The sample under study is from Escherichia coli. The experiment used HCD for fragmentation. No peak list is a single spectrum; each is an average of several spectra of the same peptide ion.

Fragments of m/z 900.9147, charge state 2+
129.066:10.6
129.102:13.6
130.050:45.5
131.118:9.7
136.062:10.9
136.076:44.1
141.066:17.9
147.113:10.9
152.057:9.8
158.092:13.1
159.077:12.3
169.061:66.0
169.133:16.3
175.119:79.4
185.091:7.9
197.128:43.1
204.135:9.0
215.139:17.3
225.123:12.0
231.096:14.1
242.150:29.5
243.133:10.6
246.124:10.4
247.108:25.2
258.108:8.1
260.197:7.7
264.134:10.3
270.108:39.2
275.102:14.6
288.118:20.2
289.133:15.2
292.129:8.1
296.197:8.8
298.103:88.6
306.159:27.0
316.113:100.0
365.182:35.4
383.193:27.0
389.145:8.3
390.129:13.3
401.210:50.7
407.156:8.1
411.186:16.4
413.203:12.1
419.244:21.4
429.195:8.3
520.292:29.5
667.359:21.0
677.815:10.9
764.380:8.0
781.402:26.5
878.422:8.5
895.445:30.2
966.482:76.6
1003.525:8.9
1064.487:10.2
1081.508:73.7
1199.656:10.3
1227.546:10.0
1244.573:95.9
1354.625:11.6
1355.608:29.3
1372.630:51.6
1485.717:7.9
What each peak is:
y1 175.12
y2 306.16
y3 419.24
y4 520.29
y5 667.36
y6 781.40
y7 895.45
y8 966.48
y9 1081.51
y10 1244.57
y11 1372.63
y12 1485.72
b3 316.11
b4 429.20
y1-NH3 158.09
y2-NH3 289.13
y6-NH3 764.38
y7-NH3 878.42
y9-NH3 1064.49
y10-NH3 1227.55
y11-H2O 1354.63
y11-NH3 1355.61
y11-H2O²⁺ 677.82
b2-H2O 169.06
b3-H2O 298.10
b4-H2O 411.19
a2 159.08
a3 288.12
internal-TL-H2O 197.13
internal-TL 215.14
internal-EI-H2O 225.12
internal-IQ 242.15
internal-EI 243.13
internal-QY-CO 264.13
internal-QY 292.13
internal-QYD 407.16
immonium Y 136.08
Proposed peptide: EGEIQYDANNFTLMR
ID confidence: very high, 99%
Modified residues: none
Chemical formula: C77H117N21O27S
Monoisotopic mass: 1799.8148 Da
Residues the ladder does not order: E1-E3